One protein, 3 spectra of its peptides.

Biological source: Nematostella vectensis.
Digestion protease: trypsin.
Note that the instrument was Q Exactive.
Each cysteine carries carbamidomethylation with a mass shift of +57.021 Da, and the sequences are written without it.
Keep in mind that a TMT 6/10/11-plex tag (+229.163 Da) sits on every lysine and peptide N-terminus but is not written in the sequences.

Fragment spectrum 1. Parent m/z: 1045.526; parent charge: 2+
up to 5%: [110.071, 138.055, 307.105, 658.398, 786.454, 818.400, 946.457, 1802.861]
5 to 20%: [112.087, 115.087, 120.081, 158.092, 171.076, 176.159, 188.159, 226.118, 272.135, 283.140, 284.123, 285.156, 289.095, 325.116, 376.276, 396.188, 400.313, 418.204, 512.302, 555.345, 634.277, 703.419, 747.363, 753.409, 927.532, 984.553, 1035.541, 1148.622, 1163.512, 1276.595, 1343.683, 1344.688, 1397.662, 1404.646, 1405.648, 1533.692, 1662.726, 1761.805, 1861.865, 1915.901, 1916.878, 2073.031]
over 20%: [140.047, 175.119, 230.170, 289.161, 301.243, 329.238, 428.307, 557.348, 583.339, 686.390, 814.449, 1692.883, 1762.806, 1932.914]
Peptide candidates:
* VVEEQLGCQALSEENR (99%)
Assigned peaks: 112.087 is imm. R-NH3; 158.092 is y1-NH3; 175.119 is y1; 230.170 is cleaved tag; 272.135 is y2-NH3; 289.095 is int. CQ; 289.161 is y2; 301.243 is a1; 329.238 is b1; 400.313 is a2; 418.204 is y3; 428.307 is b2; 557.348 is b3; 634.277 is y5; 658.398 is a4; 686.390 is b4; 747.363 is y6; 786.454 is a5; 814.449 is b5; 818.400 is y7; 927.532 is b6; 946.457 is y8; 984.553 is b7; 1163.512 is y10; 1276.595 is y11; 1343.683 is b10; 1344.688 is b10 13C; 1404.646 is y12; 1533.692 is y13; 1662.726 is y14; 1761.805 is y15

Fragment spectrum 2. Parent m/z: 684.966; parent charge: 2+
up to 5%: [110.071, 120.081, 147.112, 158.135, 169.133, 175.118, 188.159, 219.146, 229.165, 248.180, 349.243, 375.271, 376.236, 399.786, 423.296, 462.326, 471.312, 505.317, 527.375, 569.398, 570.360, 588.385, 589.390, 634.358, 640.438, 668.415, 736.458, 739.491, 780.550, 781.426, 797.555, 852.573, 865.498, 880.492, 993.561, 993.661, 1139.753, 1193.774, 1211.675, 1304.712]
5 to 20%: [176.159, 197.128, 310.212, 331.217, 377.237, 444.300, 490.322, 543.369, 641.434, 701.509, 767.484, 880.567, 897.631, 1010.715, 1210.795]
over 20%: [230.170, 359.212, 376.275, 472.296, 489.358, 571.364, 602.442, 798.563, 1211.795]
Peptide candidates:
* ELVPVILK (99%)
Assigned peaks: 169.133 is int. VP-CO; 197.128 is int. VP; 230.170 is cleaved tag; 310.212 is int. LVP; 331.217 is a1; 359.212 is b1; 376.275 is y1; 399.786 is y5++; 423.296 is int. PVIL; 444.300 is a2; 472.296 is b2; 489.358 is y2; 543.369 is a3; 571.364 is b3; 602.442 is y3; 668.415 is b4; 701.509 is y4; 739.491 is a5; 767.484 is b5; 798.563 is y5; 852.573 is a6; 880.567 is b6; 897.631 is y6; 1010.715 is y7

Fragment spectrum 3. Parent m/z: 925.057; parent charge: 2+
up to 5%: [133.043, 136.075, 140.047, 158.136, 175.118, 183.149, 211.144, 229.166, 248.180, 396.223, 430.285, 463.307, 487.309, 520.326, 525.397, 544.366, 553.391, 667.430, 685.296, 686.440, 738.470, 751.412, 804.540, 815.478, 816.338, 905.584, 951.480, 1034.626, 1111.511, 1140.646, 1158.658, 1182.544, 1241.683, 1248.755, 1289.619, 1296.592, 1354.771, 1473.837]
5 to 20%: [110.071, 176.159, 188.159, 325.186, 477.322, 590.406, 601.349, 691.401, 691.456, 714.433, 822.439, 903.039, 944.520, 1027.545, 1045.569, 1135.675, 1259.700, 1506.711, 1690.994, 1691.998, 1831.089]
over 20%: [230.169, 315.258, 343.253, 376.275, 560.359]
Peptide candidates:
* LSGNLTETITITK (99%)
Assigned peaks: 230.169 is cleaved tag; 315.258 is a1; 343.253 is b1; 376.275 is y1; 430.285 is b2; 477.322 is y2; 487.309 is b3; 590.406 is y3; 601.349 is b4; 686.440 is a5; 691.456 is y4; 714.433 is b5; 804.540 is y5; 815.478 is b6; 905.584 is y6; 944.520 is b7; 1034.626 is y7; 1045.569 is b8; 1135.675 is y8; 1140.646 is b9-H2O; 1158.658 is b9; 1241.683 is b10-H2O; 1248.755 is y9; 1259.700 is b10; 1354.771 is b11-H2O; 1473.837 is b12

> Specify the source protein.
UBR-type domain-containing protein (NEMVEDRAFT_v1g164322, A7RYW6).